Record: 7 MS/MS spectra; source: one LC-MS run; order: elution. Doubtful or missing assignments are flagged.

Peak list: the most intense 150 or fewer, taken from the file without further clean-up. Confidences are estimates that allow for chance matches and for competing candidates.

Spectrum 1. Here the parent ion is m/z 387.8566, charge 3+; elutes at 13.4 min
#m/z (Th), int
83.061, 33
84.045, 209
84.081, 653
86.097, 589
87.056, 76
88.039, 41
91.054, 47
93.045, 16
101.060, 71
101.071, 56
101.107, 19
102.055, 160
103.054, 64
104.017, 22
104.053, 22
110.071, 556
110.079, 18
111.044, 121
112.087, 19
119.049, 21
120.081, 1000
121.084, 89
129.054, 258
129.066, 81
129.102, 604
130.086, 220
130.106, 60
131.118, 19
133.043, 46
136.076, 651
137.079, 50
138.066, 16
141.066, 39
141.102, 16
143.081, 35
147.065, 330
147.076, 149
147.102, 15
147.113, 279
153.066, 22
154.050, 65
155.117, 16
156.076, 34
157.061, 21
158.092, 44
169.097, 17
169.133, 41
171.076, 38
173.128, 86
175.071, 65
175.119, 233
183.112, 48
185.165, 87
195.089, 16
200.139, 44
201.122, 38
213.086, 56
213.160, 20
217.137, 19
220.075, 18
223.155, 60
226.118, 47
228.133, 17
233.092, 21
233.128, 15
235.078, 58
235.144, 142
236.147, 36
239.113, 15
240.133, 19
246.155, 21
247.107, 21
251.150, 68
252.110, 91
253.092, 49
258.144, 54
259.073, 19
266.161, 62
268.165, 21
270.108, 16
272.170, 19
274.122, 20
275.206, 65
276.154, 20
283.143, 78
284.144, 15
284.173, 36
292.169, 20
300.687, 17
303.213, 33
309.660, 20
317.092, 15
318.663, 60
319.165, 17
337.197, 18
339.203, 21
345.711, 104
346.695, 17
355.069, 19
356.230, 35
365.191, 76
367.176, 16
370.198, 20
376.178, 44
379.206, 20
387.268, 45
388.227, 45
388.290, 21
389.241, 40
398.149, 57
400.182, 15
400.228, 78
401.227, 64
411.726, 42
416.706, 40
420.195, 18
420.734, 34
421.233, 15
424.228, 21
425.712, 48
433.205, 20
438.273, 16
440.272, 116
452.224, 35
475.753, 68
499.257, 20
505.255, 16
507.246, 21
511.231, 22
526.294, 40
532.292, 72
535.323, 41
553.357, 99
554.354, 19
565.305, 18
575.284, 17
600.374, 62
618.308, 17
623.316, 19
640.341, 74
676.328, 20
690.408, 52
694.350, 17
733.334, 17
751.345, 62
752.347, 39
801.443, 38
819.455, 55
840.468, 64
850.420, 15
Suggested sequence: FYVDHNTHK as its M+1 isotope (confidence 0.95)
Share of listed intensity explained: 44%; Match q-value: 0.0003; Protein match: E3 ubiquitin-protein ligase (MEDL_45704, A0A8S3TH29); Residues whose order the peaks leave open: N6-T7
Peaks accounted for:
84.08  Imm-K-NH3
87.06  Imm-N
88.04  Imm-D
101.11  Imm-K
110.07  Imm-H
120.08  Imm-F
121.08  Imm-F isotope
129.10  y1-H2O+
130.09  y1-NH3+
130.11  y1-H2O+ isotope
136.08  Imm-Y
137.08  Imm-Y isotope
147.11  y1+
266.16  y2-H2O+
283.14  a2+
284.14  y7+++
284.17  y2+
309.66  y5-H2O++
318.66  y5++
319.17  y5++ isotope
367.18  y6-H2O++
376.18  y6++
416.71  y7-H2O++
425.71  y7++
499.26  y4+
507.25  y8++
618.31  y5-H2O+
733.33  y6-H2O+
751.35  y6+
752.35  y6+ isotope
850.42  y7+

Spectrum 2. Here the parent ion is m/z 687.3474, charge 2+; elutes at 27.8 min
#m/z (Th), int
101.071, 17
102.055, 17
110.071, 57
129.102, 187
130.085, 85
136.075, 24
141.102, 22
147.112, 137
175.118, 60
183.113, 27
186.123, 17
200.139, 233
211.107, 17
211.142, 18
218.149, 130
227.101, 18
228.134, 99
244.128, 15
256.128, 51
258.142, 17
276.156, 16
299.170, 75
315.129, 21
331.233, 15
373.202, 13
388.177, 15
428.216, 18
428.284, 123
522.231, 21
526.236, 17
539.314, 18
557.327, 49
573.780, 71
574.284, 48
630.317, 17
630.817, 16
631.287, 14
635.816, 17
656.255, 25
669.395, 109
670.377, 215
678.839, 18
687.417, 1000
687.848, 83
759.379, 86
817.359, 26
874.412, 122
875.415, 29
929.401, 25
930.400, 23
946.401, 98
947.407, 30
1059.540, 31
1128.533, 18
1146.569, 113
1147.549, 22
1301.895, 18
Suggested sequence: NLSK[Carbamidomethyl]DSDEPLAK (confidence 0.75); else none of these (confidence 0.25)
Peaks accounted for:
102.06  Imm-E
129.10  y1-H2O+
130.09  y1-NH3+
147.11  y1+
200.14  a2+
211.11  b2-NH3+
211.14  internal PL
218.15  y2+
227.10  internal EP
228.13  b2+
331.23  y3+
428.28  y4+
522.23  b9++
539.31  y5-H2O+
557.33  y5+
573.78  y10++
574.28  y10++ isotope
630.32  y11++
630.82  y11++ isotope
678.84  precursor-NH3++
759.38  y7+
817.36  b7+
874.41  y8+
875.42  y8+ isotope
929.40  b8-NH3+
930.40  b8-NH3+ isotope
946.40  b8+
947.41  b8+ isotope
1059.54  y9+
1128.53  y10-H2O+
1146.57  y10+

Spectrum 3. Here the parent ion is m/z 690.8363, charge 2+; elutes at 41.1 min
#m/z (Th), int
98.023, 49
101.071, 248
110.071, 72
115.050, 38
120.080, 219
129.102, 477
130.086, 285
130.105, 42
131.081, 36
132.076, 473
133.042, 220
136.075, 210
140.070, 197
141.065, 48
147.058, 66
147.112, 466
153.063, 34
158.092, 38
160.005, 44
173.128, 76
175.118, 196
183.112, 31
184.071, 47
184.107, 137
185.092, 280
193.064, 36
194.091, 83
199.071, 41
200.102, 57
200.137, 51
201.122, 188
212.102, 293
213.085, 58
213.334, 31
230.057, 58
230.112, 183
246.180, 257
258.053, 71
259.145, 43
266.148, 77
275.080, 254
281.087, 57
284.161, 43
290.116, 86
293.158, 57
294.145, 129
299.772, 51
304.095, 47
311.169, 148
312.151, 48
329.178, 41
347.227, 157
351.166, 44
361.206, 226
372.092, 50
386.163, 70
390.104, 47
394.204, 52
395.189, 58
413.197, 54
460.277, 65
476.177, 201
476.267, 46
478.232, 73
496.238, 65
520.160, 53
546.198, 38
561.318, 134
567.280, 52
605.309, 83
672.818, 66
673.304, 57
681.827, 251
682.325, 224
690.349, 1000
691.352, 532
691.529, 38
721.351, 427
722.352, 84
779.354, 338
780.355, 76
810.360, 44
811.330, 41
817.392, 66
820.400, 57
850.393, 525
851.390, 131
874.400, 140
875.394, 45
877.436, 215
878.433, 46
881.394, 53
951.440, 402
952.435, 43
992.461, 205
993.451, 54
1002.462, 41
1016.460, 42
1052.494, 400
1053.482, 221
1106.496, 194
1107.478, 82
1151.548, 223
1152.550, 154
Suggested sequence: QTVTTAC[Propionamide]EESLK (confidence 0.90)
Precursor error: -1.6 ppm; Share of listed intensity explained: 38%; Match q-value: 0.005; Residues whose order the peaks leave open: Q1-T2, S10-L11
Peaks accounted for:
101.07  a1+
129.10  y1-H2O+
130.09  y1-NH3+
130.11  y1-H2O+ isotope
147.11  y1+
212.10  b2-H2O+
213.09  b2-NH3+
230.11  b2+
311.17  b3-H2O+
312.15  b3-NH3+
329.18  b3+
347.23  y3+
413.20  b4-NH3+
476.18  internal TAC[Propionamide]E
476.27  y4+
567.28  y10-H2O++
605.31  y5+
681.83  precursor-H2O++
682.33  precursor-H2O++ isotope
779.35  y6+
780.36  y6+ isotope
850.39  y7+
851.39  y7+ isotope
951.44  y8+
1052.49  y9+
1151.55  y10+
1152.55  y10+ isotope

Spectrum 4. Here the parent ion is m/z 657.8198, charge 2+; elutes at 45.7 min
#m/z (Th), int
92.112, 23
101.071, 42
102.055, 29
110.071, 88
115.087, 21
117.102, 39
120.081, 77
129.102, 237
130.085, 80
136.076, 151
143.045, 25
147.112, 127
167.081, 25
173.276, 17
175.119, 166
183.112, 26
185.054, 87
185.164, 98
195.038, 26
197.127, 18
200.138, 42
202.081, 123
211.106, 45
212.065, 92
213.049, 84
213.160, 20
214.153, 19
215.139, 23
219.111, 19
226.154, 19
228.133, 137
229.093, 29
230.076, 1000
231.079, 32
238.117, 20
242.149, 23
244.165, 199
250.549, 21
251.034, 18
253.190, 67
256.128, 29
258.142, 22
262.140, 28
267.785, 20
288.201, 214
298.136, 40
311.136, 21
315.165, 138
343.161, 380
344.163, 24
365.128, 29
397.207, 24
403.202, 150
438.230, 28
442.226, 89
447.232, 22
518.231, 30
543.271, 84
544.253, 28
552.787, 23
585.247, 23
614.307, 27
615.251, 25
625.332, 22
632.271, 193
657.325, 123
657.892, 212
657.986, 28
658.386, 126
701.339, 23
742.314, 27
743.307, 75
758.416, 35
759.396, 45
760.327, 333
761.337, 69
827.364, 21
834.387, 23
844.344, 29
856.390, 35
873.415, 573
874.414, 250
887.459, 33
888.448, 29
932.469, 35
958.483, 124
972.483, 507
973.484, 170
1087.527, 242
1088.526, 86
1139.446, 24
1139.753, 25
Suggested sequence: N[Deamidated]NIVIQNDNNR (confidence 0.65); else NN[Deamidated]IVIQNDNNR (confidence 0.35)
Protein match: HSPA5 (MEDL_40066, A0A8S3T5E1)
Peaks accounted for under the best match:
101.07  Imm-Q
175.12  y1+
185.16  internal IV-CO
200.14  internal NI-CO
202.08  a2+
212.07  b2-H2O+
213.05  b2-NH3+
213.16  internal IV
214.15  internal IQ-CO
228.13  internal NI
229.09  internal NN
230.08  b2+
231.08  b2+ isotope
242.15  internal IQ
315.17  a3+
343.16  b3+
344.16  b3+ isotope
403.20  y3+
442.23  b4+
518.23  y4+
615.25  y5-NH3+
632.27  y5+
742.31  y6-H2O+
743.31  y6-NH3+
760.33  y6+
761.34  y6+ isotope
856.39  y7-NH3+
873.42  y7+
874.41  y7+ isotope
972.48  y8+
973.48  y8+ isotope

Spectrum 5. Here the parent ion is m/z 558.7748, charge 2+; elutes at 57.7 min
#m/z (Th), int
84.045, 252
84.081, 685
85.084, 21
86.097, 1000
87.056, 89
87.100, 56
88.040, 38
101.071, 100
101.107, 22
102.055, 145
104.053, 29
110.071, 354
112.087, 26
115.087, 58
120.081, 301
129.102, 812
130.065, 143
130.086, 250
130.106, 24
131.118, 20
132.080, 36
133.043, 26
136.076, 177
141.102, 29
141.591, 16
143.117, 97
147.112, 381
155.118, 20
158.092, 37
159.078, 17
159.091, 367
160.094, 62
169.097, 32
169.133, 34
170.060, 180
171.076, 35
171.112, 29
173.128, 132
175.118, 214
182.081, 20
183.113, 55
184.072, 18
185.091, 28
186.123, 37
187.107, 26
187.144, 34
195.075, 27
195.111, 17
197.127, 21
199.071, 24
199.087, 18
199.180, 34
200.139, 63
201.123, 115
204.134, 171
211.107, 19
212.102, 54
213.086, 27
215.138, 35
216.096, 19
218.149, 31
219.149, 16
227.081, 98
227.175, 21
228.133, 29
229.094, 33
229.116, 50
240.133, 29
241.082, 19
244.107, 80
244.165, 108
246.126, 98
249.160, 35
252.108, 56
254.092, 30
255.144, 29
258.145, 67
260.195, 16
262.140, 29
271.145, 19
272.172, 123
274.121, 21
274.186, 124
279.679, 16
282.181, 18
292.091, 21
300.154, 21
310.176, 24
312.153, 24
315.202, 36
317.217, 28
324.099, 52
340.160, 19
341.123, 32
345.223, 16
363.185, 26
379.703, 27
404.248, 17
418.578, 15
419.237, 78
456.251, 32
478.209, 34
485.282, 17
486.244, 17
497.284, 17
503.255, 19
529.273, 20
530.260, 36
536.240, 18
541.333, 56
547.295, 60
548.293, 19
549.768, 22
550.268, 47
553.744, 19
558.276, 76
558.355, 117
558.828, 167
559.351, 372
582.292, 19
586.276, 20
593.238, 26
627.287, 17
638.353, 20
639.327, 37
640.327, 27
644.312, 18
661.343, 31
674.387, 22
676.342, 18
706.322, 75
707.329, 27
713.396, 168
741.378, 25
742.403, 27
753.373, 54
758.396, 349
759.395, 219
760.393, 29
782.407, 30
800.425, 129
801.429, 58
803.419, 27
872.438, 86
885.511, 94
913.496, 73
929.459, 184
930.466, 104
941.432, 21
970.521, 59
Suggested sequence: WGNPNQFPR as its M+1 isotope (confidence 0.99)
Share of listed intensity explained: 26%; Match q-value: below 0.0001; Protein match: E3 ubiquitin-protein ligase (MEDL_45704, A0A8S3TH29); Residues whose order the peaks leave open: none
Peaks accounted for:
84.05  Imm-Q-NH3
87.06  Imm-N
101.07  Imm-Q
112.09  Imm-R-NH3
120.08  Imm-F
158.09  y1-NH3+
159.09  Imm-W
160.09  Imm-W isotope
175.12  y1+
244.11  b2+
255.14  y2-NH3+
272.17  y2+
340.16  internal PNQ
341.12  b3-NH3+
379.70  y6++
419.24  y3+
547.30  y4+
548.29  y4+ isotope
549.77  precursor-NH3++
550.27  precursor-NH3++ isotope
558.28  precursor++
644.31  y5-NH3+
661.34  y5+
741.38  y6-NH3+
758.40  y6+
759.40  y6+ isotope
760.39  y6+ 2nd isotope
872.44  y7+
929.46  y8+
930.47  y8+ isotope
941.43  b8+

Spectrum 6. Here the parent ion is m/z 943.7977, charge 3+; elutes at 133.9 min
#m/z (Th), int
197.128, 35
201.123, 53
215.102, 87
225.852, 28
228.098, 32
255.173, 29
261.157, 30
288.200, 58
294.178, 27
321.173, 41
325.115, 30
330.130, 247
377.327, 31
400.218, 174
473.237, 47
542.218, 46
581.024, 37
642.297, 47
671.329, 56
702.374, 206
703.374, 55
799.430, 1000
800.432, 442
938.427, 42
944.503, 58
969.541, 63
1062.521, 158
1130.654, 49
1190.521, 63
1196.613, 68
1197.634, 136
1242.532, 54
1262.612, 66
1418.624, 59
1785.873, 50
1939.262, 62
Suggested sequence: DVDLPYVM[Oxidation]HTISEDIDGLPPGGGLSSK as its M+1 isotope (confidence 0.85); else none of these (confidence 0.15)
Share of listed intensity explained: 66%; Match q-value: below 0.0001; Protein match: PPM1B (MEDL_4561, A0A8S3Q2U8); Residues whose order the peaks leave open: D1-V2, L4-D14, I15-D16, G17-L18, P20-L24, S25-K27
Peaks accounted for:
201.12  internal IS
215.10  b2+
321.17  y3+
330.13  b3+
400.22  y9++
702.37  y8+
703.37  y8+ isotope
799.43  y9+
800.43  y9+ isotope
969.54  y11+
1197.63  y13+

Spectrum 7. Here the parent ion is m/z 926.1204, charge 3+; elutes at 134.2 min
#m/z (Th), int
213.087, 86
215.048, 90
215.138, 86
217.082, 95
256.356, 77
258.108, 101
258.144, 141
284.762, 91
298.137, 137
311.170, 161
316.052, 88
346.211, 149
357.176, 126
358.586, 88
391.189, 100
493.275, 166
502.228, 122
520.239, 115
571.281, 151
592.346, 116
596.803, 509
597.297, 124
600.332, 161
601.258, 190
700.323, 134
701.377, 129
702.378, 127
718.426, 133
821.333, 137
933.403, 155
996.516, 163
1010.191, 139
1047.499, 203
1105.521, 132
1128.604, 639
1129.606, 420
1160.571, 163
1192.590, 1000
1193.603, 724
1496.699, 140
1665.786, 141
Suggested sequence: EAGVYIIGTC[Carbamidomethyl]GFDSIPAEM[Oxidation]GVVFAQK as its M+1 isotope (confidence 0.90)
Share of listed intensity explained: 56%; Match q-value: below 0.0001; Protein match: Saccharopine dehydrogenase-like oxidoreductase (MEDL_48188, A0A8S3TPZ8); Residues whose order the peaks leave open: E1-G3, I6-I15, P16-V21, A24-K26
Peaks accounted for:
258.11  b3+
258.14  y2-NH3+
298.14  internal PAE
346.21  y3+
357.18  b4+
493.28  y4+
502.23  b5-H2O+
520.24  b5+
592.35  y5+
596.80  y11++
1128.60  y11-CH4SO+
1129.61  y11-CH4SO+ isotope
1192.59  y11+
1193.60  y11+ isotope

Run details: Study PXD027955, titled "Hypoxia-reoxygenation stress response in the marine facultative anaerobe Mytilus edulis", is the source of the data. Organism: Mytilus edulis. The digest was prepared with trypsin. Data acquired on Q Exactive.